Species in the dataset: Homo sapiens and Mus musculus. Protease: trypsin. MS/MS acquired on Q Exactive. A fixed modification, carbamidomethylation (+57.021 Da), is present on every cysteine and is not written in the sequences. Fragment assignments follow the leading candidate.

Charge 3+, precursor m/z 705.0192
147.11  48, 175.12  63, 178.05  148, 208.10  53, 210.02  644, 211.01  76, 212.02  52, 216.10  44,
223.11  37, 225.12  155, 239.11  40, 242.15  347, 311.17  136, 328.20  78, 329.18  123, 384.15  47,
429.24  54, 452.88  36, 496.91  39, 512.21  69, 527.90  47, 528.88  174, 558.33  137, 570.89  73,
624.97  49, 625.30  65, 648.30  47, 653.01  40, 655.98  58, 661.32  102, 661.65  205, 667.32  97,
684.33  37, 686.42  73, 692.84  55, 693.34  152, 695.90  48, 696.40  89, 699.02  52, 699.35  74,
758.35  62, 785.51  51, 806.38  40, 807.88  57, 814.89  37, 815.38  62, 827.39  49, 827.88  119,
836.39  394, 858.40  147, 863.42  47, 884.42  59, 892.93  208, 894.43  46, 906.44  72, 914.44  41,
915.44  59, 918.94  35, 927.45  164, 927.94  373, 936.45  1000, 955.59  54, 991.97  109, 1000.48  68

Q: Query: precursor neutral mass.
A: The value is 2112.036 Da, the product of (m/z − 1.00728) and 3.

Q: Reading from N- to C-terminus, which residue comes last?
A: That is arginine (R).

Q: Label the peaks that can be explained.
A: 175.12 y_1 +R, 692.84 y_10++, 807.88 y_12++ +TE, 836.39 y_13++ +G, 892.93 y_14++ +I, 936.45 y_15++ +S, 1000.48 y_16++ +Q, 667.32 y_16+++, 242.15 b_2 +LQ, 329.18 b_3 +S, 814.89 b_14++, 827.39 y_13-H2O++, 827.88 y_13-NH3++, 884.42 y_14-NH3++, 927.94 y_15-NH3++, 991.97 y_16-NH3++, 225.12 b_2-NH3, 311.17 b_3-H2O, 806.38 b_14-NH3++, 699.02 precursor-H2O+++, 699.35 precursor-NH3+++, 216.10 int QS

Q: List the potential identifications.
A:
1) LQSIGTENTEENRRFYR [0.99]